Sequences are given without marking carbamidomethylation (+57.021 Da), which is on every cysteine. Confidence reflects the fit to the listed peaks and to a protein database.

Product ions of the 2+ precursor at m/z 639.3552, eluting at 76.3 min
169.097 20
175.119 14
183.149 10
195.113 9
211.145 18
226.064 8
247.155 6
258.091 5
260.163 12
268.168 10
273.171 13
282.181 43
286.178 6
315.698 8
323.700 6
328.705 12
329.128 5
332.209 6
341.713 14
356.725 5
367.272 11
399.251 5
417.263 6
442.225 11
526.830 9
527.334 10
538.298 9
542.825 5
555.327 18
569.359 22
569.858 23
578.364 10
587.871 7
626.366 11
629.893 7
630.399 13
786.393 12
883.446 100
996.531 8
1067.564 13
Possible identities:
- LPALPCAPPSVR	99%
Error: -0.3 ppm
Explained intensity: 57%
Backbone bonds with an ion: 7 of 11
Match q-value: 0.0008
Protein: Immunoglobulin superfamily containing leucine-rich repeat protein 2 (Islr2, Q5RKR3)
Position in protein: 225-236
Organism: Mus musculus
Residues whose order the peaks leave open: L1-P2, P8-V11
Fragment assignments: 169.097: int PA, 175.119: y1, 183.149: a2, 195.113: int PP, 211.145: b2, 258.091: int PC, 282.181: b3, 329.128: int PCA, 442.225: y8^2, 538.298: y5-17, 555.327: y5, 626.366: y6, 786.393: y7, 883.446: y8, 996.531: y9, 1067.564: y10

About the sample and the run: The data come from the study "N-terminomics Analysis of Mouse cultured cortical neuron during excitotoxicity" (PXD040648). The sample was sourced from Mus musculus. Sample details: strain: C57BL/6; material: primary cortical neurons (embryonic, 7 days in vitro); medium: neurobasal medium with B27; extract: N-terminal peptide enrichment (TAILS); fraction: fraction 1. The digestion used trypsin. Peptides were fragmented with HCD and the spectra were recorded on LTQ Orbitrap.